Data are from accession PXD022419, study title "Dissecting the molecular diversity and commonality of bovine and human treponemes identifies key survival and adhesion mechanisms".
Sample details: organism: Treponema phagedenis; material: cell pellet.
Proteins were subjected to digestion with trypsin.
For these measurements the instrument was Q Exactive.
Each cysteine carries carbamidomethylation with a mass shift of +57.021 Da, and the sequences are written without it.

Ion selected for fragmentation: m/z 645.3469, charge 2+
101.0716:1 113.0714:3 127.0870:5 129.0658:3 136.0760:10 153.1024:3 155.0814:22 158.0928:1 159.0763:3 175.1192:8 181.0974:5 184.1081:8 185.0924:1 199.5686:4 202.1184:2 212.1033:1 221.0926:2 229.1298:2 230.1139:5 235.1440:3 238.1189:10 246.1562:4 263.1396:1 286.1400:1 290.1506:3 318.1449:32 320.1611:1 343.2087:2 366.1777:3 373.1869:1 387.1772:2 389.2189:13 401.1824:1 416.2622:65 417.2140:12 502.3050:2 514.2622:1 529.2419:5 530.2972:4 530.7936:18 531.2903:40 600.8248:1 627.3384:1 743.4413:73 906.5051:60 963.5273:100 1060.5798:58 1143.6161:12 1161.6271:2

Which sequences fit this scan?
- AGTPGYVLDGIAR (0.99)

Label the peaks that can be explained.
175.1192 y1+, 246.1562 y2+, 416.2622 y4+, 531.2903 y5+, 743.4413 y7+, 906.5051 y8+, 963.5273 y9+, 1060.5798 y10+, 530.7936 y10++, 1161.6271 y11+, 129.0658 b2+, 230.1139 b3+, 158.0928 y1-NH3+, 229.1298 y2-NH3+, 514.2622 y5-NH3+, 1143.6161 y11-H2O+, 600.8248 y12-H2O++, 212.1033 b3-H2O+, 366.1777 b5-H2O+, 529.2419 b6-H2O+, 101.0716 a2+, 202.1184 a3+, 127.0870 int. PG-CO, 155.0814 int. PG, 159.0763 int. GT, 221.0926 int. GY, 235.1440 int. YV-CO, 263.1396 int. YV, 286.1400 int. LDG, 318.1449 int. PGY, 320.1611 int. GYV, 417.2140 int. PGYV, 530.2972 int. PGYVL, 136.0760 immonium Y

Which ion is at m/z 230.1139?
m/z 230.1139 is assigned as b3+, that is, the first 3 residues (AGT), charge 1+.

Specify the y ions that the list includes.
y1, y2, y4, y5, y7, y8, y9, y10 and y11.

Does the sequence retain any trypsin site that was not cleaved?
None present.

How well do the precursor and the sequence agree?
Compared with the calculated m/z (645.3461), the error amounts to +1.3 ppm.